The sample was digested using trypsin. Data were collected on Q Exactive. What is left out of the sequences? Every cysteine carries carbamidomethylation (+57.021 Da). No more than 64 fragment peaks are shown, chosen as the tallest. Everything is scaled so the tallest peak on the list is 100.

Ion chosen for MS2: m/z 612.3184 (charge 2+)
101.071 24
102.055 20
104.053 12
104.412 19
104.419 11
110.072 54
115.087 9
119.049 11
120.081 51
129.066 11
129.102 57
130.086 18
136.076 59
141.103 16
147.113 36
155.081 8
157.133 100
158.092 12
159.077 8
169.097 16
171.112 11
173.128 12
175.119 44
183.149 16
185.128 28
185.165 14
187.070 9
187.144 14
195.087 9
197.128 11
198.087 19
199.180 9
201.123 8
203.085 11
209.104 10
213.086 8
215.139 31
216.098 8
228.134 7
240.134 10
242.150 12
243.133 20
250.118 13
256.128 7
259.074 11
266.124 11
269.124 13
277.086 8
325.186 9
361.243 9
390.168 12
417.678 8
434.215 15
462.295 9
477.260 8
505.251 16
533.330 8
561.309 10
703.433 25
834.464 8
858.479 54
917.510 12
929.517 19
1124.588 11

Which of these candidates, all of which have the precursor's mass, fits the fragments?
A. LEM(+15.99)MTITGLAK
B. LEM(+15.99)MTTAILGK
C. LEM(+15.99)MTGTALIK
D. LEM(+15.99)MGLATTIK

(D)
Ion matches (b and y): 5 for A, 5 for B, 5 for C and 7 for D.

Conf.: 0.90
Ions assigned:
129.102 y1-H2O
147.113 y1
215.139 a2
703.433 y7
102.055 Imm-E
243.133 b2
130.086 y1-NH3
104.053 Imm-M
390.168 b3
917.510 y9-CH4SO
462.295 y4
361.243 y3
533.330 y5